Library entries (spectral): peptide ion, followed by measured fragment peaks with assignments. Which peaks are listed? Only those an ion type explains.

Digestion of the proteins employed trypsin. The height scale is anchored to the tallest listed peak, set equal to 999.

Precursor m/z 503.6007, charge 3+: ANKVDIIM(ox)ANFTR
104.054 286 Imm-M
120.081 934 Imm-F
158.092 136 a2
169.061 136 b2-NH3
175.119 142 y1
186.088 127 b2
423.237 107 y3
528.279 115 b5
537.280 169 y4
608.316 999 y5
641.367 559 b6
691.354 407 y6-CH4SO
Reliability: almost certain